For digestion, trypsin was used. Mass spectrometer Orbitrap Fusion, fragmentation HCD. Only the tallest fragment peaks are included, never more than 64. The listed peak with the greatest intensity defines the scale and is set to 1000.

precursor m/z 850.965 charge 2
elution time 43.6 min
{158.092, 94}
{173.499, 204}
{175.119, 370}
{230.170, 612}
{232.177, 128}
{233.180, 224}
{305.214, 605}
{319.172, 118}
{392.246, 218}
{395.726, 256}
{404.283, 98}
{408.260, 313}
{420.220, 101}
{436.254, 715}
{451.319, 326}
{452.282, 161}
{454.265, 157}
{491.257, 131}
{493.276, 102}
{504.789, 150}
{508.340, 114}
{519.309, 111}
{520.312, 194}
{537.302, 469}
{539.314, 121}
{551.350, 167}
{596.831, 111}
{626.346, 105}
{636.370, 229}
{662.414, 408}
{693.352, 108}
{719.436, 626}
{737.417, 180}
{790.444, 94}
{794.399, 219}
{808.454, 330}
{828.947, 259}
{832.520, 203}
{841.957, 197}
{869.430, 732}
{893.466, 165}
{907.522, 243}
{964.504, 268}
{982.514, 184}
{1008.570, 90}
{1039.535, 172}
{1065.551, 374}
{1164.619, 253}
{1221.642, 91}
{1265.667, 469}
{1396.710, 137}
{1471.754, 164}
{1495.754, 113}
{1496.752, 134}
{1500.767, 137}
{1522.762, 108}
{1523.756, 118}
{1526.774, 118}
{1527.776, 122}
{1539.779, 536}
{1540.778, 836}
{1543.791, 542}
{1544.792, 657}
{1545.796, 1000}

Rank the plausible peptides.
1. (tmtpro)-MTVTAVTTTATSGR: 0.99

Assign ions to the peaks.
* 175.12 = y1
* 319.17 = y3
* 420.22 = y4
* 491.26 = y5
* 693.35 = y7
* 794.40 = y8
* 893.47 = y9
* 964.50 = y10
* 1065.55 = y11
* 1164.62 = y12
* 1265.67 = y13
* 436.25 = b1
* 537.30 = b2
* 636.37 = b3
* 737.42 = b4
* 808.45 = b5
* 907.52 = b6
* 1008.57 = b7
* 158.09 = y1-NH3
* 790.44 = b5-H2O
* 408.26 = a1
* 841.96 = precursor-H2O 2+
* 305.21 = whole tag

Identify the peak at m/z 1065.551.
Peak at m/z 1065.551, assigned y11: the last 11 residues (TAVTTTATSGR), charge 1+.